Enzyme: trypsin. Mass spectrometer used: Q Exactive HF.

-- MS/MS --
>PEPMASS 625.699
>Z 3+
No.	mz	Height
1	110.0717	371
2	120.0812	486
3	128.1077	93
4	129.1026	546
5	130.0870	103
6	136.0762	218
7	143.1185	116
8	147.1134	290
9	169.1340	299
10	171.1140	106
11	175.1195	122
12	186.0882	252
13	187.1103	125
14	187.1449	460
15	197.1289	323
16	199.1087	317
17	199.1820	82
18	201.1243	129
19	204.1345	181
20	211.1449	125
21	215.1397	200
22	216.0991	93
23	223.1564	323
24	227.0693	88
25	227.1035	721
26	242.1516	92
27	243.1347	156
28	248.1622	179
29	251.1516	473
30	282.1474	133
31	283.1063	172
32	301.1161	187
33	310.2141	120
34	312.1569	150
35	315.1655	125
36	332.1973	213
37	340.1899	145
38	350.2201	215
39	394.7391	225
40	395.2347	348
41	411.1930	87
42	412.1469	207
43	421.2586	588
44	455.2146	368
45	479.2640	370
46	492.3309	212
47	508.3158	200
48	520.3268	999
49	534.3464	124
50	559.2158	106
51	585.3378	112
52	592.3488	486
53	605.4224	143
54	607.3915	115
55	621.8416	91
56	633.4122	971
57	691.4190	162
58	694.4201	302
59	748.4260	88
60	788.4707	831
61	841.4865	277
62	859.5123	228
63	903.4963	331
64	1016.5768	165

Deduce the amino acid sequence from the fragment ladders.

The precursor at m/z 625.699 with charge 3+ has a neutral mass of 1874.075 Da.

Here is the y series, read from the C-terminus and starting from water plus a proton (19.018):
y1 147.1134: +128.0956 = K
y2 204.1345: +57.0211 = G
y3 332.1973: +128.0628 = Q
y4 479.2640: +147.0667 = F
y5 592.3488: +113.0848 = L/I
y6 691.4190: +99.0702 = V
y7 788.4707: +97.0517 = P
y8 903.4963: +115.0256 = D
y9 1016.5768: +113.0805 = L/I
From the final y ion to the whole peptide (MH+): 858.51 = a gap that this step does not resolve

b ions in order from the N-terminus, measured from a proton (1.007):
b2 251.1516: +250.1443 = perhaps H + L/I (order unknown)
b3 350.2201: +99.0685 = V
b4 421.2586: +71.0385 = A
b5 520.3268: +99.0682 = V
b6 633.4122: +113.0854 = L/I
b8 859.5123: +226.1001 = perhaps E + P (order unknown)

Result: [250.1443 Da]VAVL[226.1001 Da]LDPVLFQGK, incomplete where a mass is shown. I and L are not distinguished.

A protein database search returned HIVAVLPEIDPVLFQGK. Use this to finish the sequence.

250.1443 Da is HI, whose residues add up to 250.143.
226.1001 Da is PE, whose residues add up to 226.095.
Peptide mass: 1874.067 Da (calculated).

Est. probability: 99%
Annotated peaks:
520.3268 b5
633.4122 b6
788.4707 y7
227.1035 internal PE
421.2586 b4
129.1026 y1-H2O
120.0812 imm. F
592.3488 y5
251.1516 b2
110.0717 imm. H
479.2640 y4
455.2146 internal PEID
903.4963 y8
197.1289 internal PV
223.1564 a2
199.1087 internal PE-CO
169.1340 internal PV-CO
147.1134 y1
186.0882 internal QG
859.5123 b8
394.7391 y7^2
350.2201 b3
332.1973 y3
492.3309 a5
215.1397 internal EI-CO
204.1345 y2
1016.5768 y9
691.4190 y6
243.1347 internal EI
312.1569 internal DPV
340.1899 internal LPE
187.1103 y2-NH3
211.1449 internal LP
315.1655 y3-NH3
310.2141 internal VLP
143.1185 internal VA-CO
171.1140 internal VA
130.0870 y1-NH3
621.8416 y11^2